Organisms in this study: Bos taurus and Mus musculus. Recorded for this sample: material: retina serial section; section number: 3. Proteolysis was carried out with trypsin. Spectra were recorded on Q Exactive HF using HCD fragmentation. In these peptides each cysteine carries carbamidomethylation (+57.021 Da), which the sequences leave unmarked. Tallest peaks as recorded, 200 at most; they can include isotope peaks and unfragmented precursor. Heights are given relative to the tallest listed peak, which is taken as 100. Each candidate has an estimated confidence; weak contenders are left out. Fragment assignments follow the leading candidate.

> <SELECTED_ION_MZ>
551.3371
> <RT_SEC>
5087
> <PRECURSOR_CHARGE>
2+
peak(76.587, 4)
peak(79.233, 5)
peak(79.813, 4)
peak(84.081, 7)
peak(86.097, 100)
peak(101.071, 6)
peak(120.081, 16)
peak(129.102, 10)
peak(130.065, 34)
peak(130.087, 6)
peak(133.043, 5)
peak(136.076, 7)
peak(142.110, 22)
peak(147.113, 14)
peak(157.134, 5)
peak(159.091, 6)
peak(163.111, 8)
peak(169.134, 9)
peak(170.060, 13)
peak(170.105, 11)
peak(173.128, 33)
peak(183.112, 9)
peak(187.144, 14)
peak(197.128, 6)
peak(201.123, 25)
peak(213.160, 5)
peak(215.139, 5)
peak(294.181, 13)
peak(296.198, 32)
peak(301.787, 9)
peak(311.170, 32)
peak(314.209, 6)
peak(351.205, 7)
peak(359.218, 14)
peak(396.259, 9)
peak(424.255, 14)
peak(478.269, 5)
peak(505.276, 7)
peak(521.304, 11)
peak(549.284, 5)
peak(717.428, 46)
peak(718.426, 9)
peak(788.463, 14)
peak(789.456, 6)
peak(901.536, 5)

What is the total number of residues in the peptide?
Length: 10 residues.

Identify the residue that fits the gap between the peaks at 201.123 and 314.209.
Observed difference: 113.086. Matching residue: leucine or isoleucine (L/I). Residue mass: 113.084.

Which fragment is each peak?
mz,ion
86.097,Imm-L/I
717.428,y6
173.128,a2
296.198,b3-H2O
311.170,int. PVN
201.123,b2
120.081,Imm-F
147.113,y1
788.463,y7
424.255,int. PVNI
359.218,y6^2+
294.181,y2
521.304,y4
129.102,y1-H2O
718.426,y6 13C
183.112,b2-H2O
169.134,int. PV-CO
84.081,Imm-K-NH3
197.128,int. PV
130.087,y1-NH3
314.209,b3
901.536,y8

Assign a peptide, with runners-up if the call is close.
LSLAPVNIFK
Reliability: 0.99

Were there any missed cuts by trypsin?
No.

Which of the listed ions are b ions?
b2 and b3.

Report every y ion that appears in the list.
y1, y2, y4, y6, y7 and y8.

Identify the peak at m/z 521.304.
The peak at m/z 521.304 is assigned to y4, which represents the last 4 residues (NIFK), charge 1+.